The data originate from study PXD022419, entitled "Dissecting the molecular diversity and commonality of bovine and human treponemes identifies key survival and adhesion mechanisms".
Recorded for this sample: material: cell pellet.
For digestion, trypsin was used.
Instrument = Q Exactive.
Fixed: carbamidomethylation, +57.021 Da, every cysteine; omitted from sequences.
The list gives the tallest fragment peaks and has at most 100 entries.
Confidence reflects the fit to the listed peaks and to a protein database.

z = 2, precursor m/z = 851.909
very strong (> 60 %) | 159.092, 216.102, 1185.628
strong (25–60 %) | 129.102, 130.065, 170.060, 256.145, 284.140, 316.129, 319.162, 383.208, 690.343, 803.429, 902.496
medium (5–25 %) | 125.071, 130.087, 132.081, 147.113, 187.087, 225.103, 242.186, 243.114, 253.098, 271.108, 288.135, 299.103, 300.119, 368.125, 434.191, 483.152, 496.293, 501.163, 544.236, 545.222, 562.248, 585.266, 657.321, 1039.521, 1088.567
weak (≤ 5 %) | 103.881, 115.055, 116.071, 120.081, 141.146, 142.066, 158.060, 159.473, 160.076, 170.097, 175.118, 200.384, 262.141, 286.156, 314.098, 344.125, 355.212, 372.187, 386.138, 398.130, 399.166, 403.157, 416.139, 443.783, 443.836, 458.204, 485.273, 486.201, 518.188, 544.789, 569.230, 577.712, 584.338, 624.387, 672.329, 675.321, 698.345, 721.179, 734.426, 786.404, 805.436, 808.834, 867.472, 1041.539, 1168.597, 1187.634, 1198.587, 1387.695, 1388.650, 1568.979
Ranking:
- WESDPWVLKQDGDK [99%]
Molecular formula: C77H111N19O25
Share of listed intensity explained: 65%
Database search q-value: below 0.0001
Protein match: ArgE/DapE family peptidase (HMPREF9195_02074, A0AA87TE75)
Neutral mass: 1701.803 Da
Stretches of unproven order: W1-E2
Fragment annotation:
1185.628	y10
159.092	imm. W
284.140	int. PW
803.429	y7
383.208	int. PWV
129.102	y1-H2O
690.343	y6
316.129	b2
256.145	int. PW-CO
902.496	y8
319.162	y3
288.135	a2
562.248	y5
147.113	y1
545.222	y5-NH3
434.191	y4
544.236	y5-H2O
130.087	y1-NH3
496.293	int. PWVL
1088.567	y9
242.186	int. LK
300.119	int. SDP
672.329	y6-H2O
1387.695	y12
372.187	int. KQD
399.166	int. DPW
286.156	int. WV
486.201	int. SDPW
262.141	y2
403.157	b3
1168.597	y10-NH3
544.789	y9++
786.404	y7-NH3
485.273	int. LKQD
416.139	int. QDGD
518.188	b4
624.387	int. PWVLK